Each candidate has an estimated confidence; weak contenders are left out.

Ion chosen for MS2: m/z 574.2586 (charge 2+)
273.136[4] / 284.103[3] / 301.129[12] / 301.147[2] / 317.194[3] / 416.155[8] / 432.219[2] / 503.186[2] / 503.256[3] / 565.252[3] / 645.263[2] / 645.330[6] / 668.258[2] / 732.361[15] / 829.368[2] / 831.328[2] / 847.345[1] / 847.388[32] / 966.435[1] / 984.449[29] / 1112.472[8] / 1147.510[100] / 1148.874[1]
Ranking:
1. YHDSAAADAAR [secure]
Monoisotopic mass: 1146.5054 Da
Mass error: -2.4 ppm
Bond coverage: 7 of 10
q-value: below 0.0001
Source protein: Tyrosine--tRNA ligase (Amuc_0140, B2ULU0)
Residues: 288-298
Organism: Akkermansia muciniphila
Precursor neutral mass: 1146.503 Da
Residues whose order the peaks leave open: A9-R11
Assignments:
1147.510  precursor
847.388  y9
984.449  y10
732.361  y8
301.129  b2
416.155  b3
645.330  y7
273.136  a2
503.256  y5
317.194  y3
565.252  precursor-H2O 2+
503.186  b4
645.263  b6
432.219  y4
831.328  b8
966.435  y10-H2O

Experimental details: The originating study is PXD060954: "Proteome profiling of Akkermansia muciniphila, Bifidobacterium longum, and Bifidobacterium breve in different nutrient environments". Origin (species): Akkermansia muciniphila ATCC BAA-835. The sample: strain: ATCC BAA-835; treatment: monoculture; medium: BHI base medium; material: cell pellet; time: 24 h. Protein digestion was performed with trypsin. Spectrometer: timsTOF Pro.